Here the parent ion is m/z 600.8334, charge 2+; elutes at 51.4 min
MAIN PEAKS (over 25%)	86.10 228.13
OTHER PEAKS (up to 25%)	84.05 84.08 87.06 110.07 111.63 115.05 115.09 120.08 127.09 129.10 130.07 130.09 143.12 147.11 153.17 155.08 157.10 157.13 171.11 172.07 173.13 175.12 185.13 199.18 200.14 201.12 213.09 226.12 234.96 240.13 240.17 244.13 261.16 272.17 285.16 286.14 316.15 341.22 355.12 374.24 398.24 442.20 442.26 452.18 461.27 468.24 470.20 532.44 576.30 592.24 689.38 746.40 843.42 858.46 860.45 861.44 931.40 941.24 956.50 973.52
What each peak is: 147.11 [y1], 261.16 [y2], 374.24 [y3], 461.27 [y4], 576.30 [y5], 689.38 [y6], 746.40 [y7], 860.45 [y8], 973.52 [y9], 115.05 [b1], 228.13 [b2], 341.22 [b3], 129.10 [y1-H2O], 130.09 [y1-NH3], 244.13 [y2-NH3], 843.42 [y8-NH3], 956.50 [y9-NH3], 87.06 [a1], 200.14 [a2], 143.12 [int GI-CO], 171.11 [int GI], 172.07 [int NG], 173.13 [int SI-CO], 201.12 [int SI], 285.16 [int LNG], 286.14 [int GID], 316.15 [int IDS], 398.24 [int ILNG], 84.08 [imm K-NH3], 86.10 [imm L/I]
Proposed peptide: [+43.0058]-AILNGIDSINK
Estimated confidence: 99%
Modified residues: carbamylation on the N-terminus | Formula: C51H89N15O18 | Mass error: +1.0 ppm | Share of listed intensity explained: 76% | Protein match: Structural maintenance of chromosomes protein 3 (SMC3, Q9UQE7) | Position in protein: 504-514 | Species: Homo sapiens | Measured neutral mass: 1199.652 Da | Stretches of unproven order: none

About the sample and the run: Source species: Homo sapiens. Recorded for this sample: material: lung tissue; clinical group: lung squamous cell carcinoma tumor; method: label-free LC-MS/MS, Q Exactive, basic reversed-phase fractionation; fraction: bRPLC fraction 08. The protein sample was treated with trypsin for digestion. The method of fragmentation was HCD.